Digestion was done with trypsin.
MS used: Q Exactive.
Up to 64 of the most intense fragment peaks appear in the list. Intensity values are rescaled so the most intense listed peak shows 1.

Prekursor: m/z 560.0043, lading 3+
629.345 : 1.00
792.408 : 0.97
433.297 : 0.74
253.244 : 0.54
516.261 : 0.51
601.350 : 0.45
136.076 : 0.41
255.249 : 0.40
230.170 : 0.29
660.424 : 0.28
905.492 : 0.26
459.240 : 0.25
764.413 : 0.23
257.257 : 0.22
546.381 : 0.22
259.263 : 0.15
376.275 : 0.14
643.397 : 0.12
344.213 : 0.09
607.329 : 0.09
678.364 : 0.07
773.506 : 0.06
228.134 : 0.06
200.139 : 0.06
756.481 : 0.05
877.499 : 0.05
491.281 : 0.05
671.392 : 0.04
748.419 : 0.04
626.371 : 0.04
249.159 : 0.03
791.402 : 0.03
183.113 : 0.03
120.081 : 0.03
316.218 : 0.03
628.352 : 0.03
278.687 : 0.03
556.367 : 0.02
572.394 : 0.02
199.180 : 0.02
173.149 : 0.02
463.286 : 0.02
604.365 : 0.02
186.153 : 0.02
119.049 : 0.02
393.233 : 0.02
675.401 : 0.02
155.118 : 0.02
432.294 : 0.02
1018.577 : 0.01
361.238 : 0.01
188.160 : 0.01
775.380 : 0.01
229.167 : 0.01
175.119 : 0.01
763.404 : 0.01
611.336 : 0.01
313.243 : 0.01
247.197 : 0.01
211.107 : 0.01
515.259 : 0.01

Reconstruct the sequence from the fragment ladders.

At charge 3+, a precursor m/z of 560.0043 gives a neutral mass of 1676.991 Da.

y series from the C-terminal end, starting value H2O + H+ (19.018):
y1 376.275: +357.257 = K(+229.16)
y2 433.297: +57.022 = G
y3 546.381: +113.084 = L/I
y4 660.424: +114.043 = N
y5 773.506: +113.082 = L/I
From the last y ion up to MH+: 904.49 = an unassigned stretch

b series, read from the N-terminus, starting from a proton (1.007):
b1 344.213: +343.206 = N with the terminal +229.16
b2 459.240: +115.027 = D
b3 516.261: +57.021 = G
b4 629.345: +113.084 = L/I
b5 792.408: +163.063 = Y
b6 905.492: +113.084 = L/I
b7 1018.577: +113.085 = L/I

Matched peptide: [+229.1629]-NDGIYIINLGK[+229.1629]. Calculated mass: 1676.987 Da. The mass differences alone cannot distinguish L from I.

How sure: firm
Ion assignments: 136.076 is Imm-Y, 200.139 is int. IN-28, 228.134 is int. IN, 230.170 is cleaved tag, 316.218 is a1, 344.213 is b1, 376.275 is y1, 433.297 is y2, 459.240 is b2, 516.261 is b3, 546.381 is y3, 601.350 is a4, 611.336 is b4-18, 629.345 is b4, 643.397 is y4-17, 660.424 is y4, 756.481 is y5-17, 764.413 is a5, 773.506 is y5, 775.380 is b5-17, 792.408 is b5, 877.499 is a6, 905.492 is b6, 1018.577 is b7